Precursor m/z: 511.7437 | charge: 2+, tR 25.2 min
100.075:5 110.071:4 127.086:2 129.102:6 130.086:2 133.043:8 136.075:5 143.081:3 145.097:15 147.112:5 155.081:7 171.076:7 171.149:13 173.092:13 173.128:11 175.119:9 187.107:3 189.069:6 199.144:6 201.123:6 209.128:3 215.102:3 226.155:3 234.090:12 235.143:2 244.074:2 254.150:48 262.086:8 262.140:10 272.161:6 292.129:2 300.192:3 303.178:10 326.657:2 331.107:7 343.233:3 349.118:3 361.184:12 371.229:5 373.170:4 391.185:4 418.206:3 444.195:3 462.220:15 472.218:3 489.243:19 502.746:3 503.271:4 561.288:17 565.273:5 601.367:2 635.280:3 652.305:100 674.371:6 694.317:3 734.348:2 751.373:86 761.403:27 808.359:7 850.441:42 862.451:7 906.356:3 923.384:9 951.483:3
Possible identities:
- C(+57.02)TSIVAEDK | 99%
Modified residues: carbamidomethylation on C1 | Calculated mass: 1021.4750 Da | Mass error: -2.1 ppm | Intensity explained: 23% | Cleavages seen: 8 of 8 | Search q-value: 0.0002 | Species: Homo sapiens | Observed mass: 1021.473 Da | Peptide ends: one end was not made by the enzyme
Peak identities:
y_7: 761.403
y_5: 561.288
y_4: 462.220
a_2: 234.090
y_2: 262.140
b_2: 262.086
a_1: 133.043
y_8: 862.451
b_3-H2O: 331.107
y_6: 674.371
y_1-H2O: 129.102
internal SIVA: 371.229
y_1: 147.112
y_3-H2O: 373.170
y_3: 391.185
b_4-H2O: 444.195
b_3: 349.118
internal SIV: 300.192
y_1-NH3: 130.086
b_2-H2O: 244.074

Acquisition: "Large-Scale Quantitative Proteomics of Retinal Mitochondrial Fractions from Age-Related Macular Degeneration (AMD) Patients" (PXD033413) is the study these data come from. The material is from Homo sapiens. Conditions of this sample: material: retinal pigment epithelium, organelle-enriched fraction; clinical group: no AMD (Minnesota Grading System stage 1). enzyme=trypsin. These spectra were measured on Orbitrap Fusion Lumos.